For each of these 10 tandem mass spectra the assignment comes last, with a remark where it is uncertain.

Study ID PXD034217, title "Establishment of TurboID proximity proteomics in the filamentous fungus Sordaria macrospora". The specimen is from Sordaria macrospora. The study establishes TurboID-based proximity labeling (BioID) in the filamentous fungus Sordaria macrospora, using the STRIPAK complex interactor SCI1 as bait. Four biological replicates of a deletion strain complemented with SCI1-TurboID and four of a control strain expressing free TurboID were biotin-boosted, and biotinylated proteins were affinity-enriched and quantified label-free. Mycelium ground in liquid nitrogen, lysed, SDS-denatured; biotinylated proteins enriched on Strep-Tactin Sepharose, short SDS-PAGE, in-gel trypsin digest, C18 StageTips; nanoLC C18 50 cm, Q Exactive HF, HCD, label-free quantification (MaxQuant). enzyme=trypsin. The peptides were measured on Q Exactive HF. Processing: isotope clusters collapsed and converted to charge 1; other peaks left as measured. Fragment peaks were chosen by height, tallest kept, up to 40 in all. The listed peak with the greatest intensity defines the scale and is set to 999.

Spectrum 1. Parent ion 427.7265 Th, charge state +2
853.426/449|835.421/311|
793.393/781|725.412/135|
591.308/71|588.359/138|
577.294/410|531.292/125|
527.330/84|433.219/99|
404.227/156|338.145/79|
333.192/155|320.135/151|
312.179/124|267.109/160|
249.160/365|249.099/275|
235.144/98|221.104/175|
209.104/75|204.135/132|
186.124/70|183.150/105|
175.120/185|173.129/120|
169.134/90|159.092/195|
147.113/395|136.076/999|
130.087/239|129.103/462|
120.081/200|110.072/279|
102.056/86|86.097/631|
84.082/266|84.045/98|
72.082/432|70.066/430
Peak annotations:
84.045	imm E-H2O
84.082	imm K-NH3
102.056	imm E
120.081	imm F
175.120	y1
186.124	b2
333.192	b3
404.227	b4
433.219	y3-H2O
Match: GKFAEFR, 0.60; alternatively anything else, 0.40

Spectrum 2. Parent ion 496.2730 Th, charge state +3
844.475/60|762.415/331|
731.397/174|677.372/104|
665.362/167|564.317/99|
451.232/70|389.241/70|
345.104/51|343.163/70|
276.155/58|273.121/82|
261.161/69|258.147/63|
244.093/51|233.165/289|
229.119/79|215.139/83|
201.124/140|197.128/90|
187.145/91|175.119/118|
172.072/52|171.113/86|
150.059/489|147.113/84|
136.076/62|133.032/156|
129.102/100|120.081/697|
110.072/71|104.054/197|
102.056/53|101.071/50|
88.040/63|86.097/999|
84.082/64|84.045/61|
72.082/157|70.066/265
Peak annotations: no assignments
Match: no reliable match

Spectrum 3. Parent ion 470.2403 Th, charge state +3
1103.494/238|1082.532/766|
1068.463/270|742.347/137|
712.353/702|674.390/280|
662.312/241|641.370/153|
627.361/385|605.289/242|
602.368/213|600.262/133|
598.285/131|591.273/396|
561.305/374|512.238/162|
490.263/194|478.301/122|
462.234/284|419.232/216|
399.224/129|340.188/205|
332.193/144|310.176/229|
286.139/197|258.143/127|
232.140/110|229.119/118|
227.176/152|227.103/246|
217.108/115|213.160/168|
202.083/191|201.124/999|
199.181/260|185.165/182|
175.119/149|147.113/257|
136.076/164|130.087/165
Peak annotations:
130.087	y1-NH3
147.113	y1
201.124	a2
229.119	b2
462.234	y8 2+
712.353	b6
Match: VEEKPEFANFAK, 0.55; alternatively anything else, 0.45

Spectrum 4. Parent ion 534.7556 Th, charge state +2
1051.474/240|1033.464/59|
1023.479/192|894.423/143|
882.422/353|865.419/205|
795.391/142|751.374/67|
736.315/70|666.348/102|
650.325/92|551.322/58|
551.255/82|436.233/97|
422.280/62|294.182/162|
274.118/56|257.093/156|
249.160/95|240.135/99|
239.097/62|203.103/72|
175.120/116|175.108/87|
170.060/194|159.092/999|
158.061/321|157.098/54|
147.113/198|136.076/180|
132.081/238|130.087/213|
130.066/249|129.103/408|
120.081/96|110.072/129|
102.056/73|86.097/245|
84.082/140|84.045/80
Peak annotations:
84.045	imm E-H2O
84.082	imm K-NH3
102.056	imm E
120.081	imm F
129.103	y1-H2O
130.087	y1-NH3
147.113	y1
159.092	imm W
274.118	b2
294.182	y2
422.280	y3
551.322	y4
666.348	y5
795.391	y6
882.422	y7
Match: WSEDEKFK, 0.99
Chemical formula: C49H69N11O16

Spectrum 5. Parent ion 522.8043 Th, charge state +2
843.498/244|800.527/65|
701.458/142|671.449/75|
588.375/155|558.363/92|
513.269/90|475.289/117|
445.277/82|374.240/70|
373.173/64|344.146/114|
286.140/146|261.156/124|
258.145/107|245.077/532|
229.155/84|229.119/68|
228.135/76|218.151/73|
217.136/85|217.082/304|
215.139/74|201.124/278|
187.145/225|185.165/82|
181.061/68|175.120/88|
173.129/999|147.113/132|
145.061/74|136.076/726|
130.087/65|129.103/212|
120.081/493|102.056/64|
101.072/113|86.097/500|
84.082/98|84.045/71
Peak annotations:
84.082	imm K-NH3
86.097	imm L/I
129.103	y1-H2O
130.087	y1-NH3
147.113	y1
217.082	a2
245.077	b2
261.156	y2
344.146	b3
374.240	y3
445.277	y4
Match: (+42.01)-DSVKKALNK, 0.90
Chemical formula: C45H81N13O15

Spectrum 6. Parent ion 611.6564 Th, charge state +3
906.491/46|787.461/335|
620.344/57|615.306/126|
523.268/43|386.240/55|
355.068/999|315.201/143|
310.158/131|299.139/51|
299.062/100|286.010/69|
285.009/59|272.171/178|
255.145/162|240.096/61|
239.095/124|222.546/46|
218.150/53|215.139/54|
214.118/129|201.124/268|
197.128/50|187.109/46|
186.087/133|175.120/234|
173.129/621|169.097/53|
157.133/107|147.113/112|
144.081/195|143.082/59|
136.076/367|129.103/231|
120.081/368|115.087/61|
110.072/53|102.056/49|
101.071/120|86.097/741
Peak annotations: no assignments
Match: unassigned

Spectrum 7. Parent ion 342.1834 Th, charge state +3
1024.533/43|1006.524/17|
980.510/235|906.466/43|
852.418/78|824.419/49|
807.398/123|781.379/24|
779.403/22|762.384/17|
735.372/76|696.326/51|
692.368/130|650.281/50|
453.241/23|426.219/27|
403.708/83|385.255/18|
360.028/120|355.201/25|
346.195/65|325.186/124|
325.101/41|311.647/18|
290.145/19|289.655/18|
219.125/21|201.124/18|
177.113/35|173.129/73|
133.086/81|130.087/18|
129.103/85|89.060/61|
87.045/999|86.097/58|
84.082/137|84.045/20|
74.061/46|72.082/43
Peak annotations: no assignments
Match: no confident match

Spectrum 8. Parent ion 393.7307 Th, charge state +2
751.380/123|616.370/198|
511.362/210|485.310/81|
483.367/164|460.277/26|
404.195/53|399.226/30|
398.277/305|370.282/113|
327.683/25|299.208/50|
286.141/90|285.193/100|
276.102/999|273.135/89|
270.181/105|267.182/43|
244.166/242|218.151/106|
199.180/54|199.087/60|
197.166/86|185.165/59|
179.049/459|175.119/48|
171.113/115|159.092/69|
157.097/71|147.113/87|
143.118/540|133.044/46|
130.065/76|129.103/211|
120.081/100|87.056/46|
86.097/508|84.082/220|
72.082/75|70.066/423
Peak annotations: no assignments
Match: no peptide assigned

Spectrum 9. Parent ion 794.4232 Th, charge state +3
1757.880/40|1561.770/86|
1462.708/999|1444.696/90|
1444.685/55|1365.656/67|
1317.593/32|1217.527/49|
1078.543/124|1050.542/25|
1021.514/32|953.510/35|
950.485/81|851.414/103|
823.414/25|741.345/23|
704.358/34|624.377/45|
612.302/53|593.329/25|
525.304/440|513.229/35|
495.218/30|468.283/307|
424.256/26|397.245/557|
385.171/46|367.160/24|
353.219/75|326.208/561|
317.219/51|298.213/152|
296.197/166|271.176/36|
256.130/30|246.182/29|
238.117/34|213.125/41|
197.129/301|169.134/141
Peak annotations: no assignments
Match: no peptide assigned

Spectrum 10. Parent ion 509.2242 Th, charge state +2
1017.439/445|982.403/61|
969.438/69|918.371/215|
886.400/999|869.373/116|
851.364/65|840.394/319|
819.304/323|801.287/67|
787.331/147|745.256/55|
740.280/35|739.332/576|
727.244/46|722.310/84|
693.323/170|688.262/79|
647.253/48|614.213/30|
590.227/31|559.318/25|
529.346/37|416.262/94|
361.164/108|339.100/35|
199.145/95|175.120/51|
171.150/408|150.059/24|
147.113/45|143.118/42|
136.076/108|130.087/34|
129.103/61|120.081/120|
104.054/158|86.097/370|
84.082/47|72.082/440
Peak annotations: no assignments
Match: not identified